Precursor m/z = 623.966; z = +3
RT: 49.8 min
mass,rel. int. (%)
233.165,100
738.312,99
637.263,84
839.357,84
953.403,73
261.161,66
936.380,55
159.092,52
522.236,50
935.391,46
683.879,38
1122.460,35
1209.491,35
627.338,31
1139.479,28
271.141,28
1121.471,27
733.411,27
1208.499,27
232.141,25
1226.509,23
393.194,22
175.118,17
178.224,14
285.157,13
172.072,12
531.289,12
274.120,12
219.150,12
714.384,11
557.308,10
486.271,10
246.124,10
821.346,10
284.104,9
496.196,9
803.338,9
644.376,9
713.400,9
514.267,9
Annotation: 175.118 (y1), 393.194 (y3), 522.236 (y4), 637.263 (y5), 738.312 (y6), 839.357 (y7), 953.403 (y8), 1139.479 (y9), 1226.509 (y10), 261.161 (b2), 531.289 (b5), 644.376 (b6), 821.346 (y7-H2O), 935.391 (y8-H2O), 936.380 (y8-NH3), 1121.471 (y9-H2O), 1122.460 (y9-NH3), 1208.499 (y10-H2O), 1209.491 (y10-NH3), 514.267 (b5-NH3), 713.400 (b7-H2O), 714.384 (b7-NH3), 233.165 (a2), 172.072 (internal-GN), 246.124 (internal-SW-CO), 271.141 (internal-VGN), 274.120 (internal-SW), 285.157 (internal-GNL), 159.092 (imm. W)
Best match: LFVGNLSWNTTDESMR (high)
Calculated mass: 1868.8727 Da | Explained intensity: 84% | Cleavages seen: 11 of 15 | From protein: Uncharacterized protein (I4F81_000433, A0ACC3BIP5) | Residues: 56-71 | Observed mass: 1868.876 Da | Stretches of unproven order: L1-F2, V3-N5, S14-M15

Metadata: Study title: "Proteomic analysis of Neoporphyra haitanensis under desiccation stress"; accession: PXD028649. The sample comes from Pyropia haitanensis. The sample: material: thalli; treatment: desiccation to 5% relative water content. Proteins were digested with trypsin. Precursors were fragmented using HCD; instrument: Orbitrap Fusion Lumos.